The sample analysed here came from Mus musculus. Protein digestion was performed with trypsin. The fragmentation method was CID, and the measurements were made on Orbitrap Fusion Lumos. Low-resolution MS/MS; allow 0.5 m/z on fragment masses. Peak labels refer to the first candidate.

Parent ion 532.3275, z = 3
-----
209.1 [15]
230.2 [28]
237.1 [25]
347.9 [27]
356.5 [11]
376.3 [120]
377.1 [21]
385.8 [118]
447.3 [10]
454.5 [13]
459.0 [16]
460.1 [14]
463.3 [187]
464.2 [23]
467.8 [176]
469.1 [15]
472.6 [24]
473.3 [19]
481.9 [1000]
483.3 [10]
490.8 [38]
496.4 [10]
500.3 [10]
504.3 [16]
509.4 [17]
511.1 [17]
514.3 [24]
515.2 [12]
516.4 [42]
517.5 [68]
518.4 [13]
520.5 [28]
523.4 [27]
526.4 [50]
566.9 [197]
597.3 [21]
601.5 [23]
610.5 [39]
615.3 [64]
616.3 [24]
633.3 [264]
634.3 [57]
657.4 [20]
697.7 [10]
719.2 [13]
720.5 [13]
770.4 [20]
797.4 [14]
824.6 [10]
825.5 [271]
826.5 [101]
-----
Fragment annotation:
376.3 → y1 +K[+229.1629]
463.3 → y2 +S
633.3 → y4 +VA
770.4 → y5 +H
385.8 → y5^2+
490.8 → y7^2+ +PL
514.3 → b3 +[+229.1629]-NGI
615.3 → b4 +T
825.5 → b6 +PL
481.9 → b7^2+ +H
566.9 → b9^2+ +VA
610.5 → b10^2+ +S
597.3 → b4-H2O
347.9 → b5-H2O^2+
377.1 → y1 iso1
464.2 → y2 iso1
616.3 → b4 iso1
634.3 → y4 iso1
826.5 → b6 iso1
Leading candidate: [+229.1629]-NGITPLHVASK[+229.1629] [confident, 99%]
PTMs: a TMT 6/10/11-plex tag on the N-terminus and a TMT 6/10/11-plex tag on K11
Mass error: -0.1 ppm
Matched intensity: 77%
Cleavages seen: 6 of 10
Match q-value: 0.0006
Protein: Ankyrin-2 (Ank2, Q8C8R3)
Residues: 265-275
Protein's organism: Mus musculus
Observed mass: 1593.961 Da